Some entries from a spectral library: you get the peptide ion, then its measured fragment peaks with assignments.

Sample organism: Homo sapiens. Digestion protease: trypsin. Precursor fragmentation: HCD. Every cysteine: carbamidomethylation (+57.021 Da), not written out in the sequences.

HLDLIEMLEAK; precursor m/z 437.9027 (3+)
110.072 ... 21 [Imm-H]
110.078 ... 2
110.171 ... 1
129.103 ... 9 [y1-H2O]
129.439 ... 1
130.086 ... 3 [y1-NH3]
131.653 ... 1
137.945 ... 2
147.113 ... 10 [y1]
167.082 ... 3
177.551 ... 1
193.001 ... 2
200.140 ... 2 [y2-H2O]
203.553 ... 2
215.139 ... 2 [internal IE-CO]
217.137 ... 9 [internal ML-CO]
218.150 ... 36 [y2]
223.156 ... 10 [a2]
230.642 ... 2 [y4 2+]
233.096 ... 3 [internal EM-CO]
243.134 ... 12 [internal IE]
245.131 ... 4 [internal ML]
250.165 ... 2
251.151 ... 25 [b2]
261.090 ... 4 [internal EM]
291.540 ... 2
304.175 ... 2
314.170 ... 3 [internal LEA]
328.165 ... 2
329.183 ... 26 [y3-H2O]
347.193 ... 15 [y3]
348.165 ... 27 [b3-H2O]
356.163 ... 8 [internal IEM-H2O]
366.178 ... 49 [b3]
374.174 ... 11 [internal IEM]
419.109 ... 2
451.266 ... 14 [a4]
460.277 ... 28 [y4]
461.274 ... 4
479.263 ... 100 [b4]
483.232 ... 3
535.138 ... 2
564.352 ... 8 [a5]
591.318 ... 35 [y5]
592.344 ... 25 [b5]
702.347 ... 19 [y6-H2O]
720.363 ... 42 [y6]
721.378 ... 23
864.602 ... 3
1351.443 ... 3
Probability correct: 0.99

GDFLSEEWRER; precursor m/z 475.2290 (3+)
110.072 ... 3
112.088 ... 1 [Imm-R-NH3]
120.082 ... 53 [Imm-F]
127.051 ... 13
129.103 ... 2
136.077 ... 3
145.062 ... 5 [a2]
159.093 ... 1 [Imm-W]
171.150 ... 4
173.057 ... 6 [b2]
175.120 ... 8 [y1]
183.114 ... 1
185.166 ... 2
189.088 ... 3 [internal SE-CO]
199.146 ... 2
200.139 ... 2
217.084 ... 3 [internal SE]
233.166 ... 9 [internal FL-CO]
235.109 ... 4
249.161 ... 3
261.161 ... 2 [internal FL]
274.120 ... 5
304.164 ... 1 [y2]
320.127 ... 7 [b3]
323.677 ... 11 [y4 2+]
324.146 ... 3
335.209 ... 1
346.127 ... 1 [internal SEE]
379.193 ... 2 [y5-H2O 2+]
387.203 ... 5
388.199 ... 7 [y5 2+]
421.202 ... 2
442.281 ... 7
443.234 ... 1 [y3-NH3]
452.721 ... 6 [y6 2+]
469.224 ... 3 [p-H2O 3+]
481.234 ... 1
487.230 ... 2 [y7-H2O 2+]
496.237 ... 100 [y7 2+]
543.773 ... 5 [y8-H2O 2+]
544.265 ... 3 [y8-NH3 2+]
552.779 ... 65 [y8 2+]
568.267 ... 1
578.342 ... 1
617.310 ... 2 [y9-H2O 2+]
626.314 ... 40 [y9 2+]
629.321 ... 4 [y4-NH3]
646.347 ... 1 [y4]
659.338 ... 1
671.394 ... 2
692.363 ... 5
693.369 ... 9
720.398 ... 2
756.361 ... 2
758.365 ... 5 [y5-NH3]
773.382 ... 3
792.433 ... 2
817.351 ... 2
835.364 ... 2
887.408 ... 2 [y6-NH3]
930.438 ... 1
948.456 ... 1
974.432 ... 5 [y7-NH3]
991.467 ... 1 [y7]
Probability correct: 0.99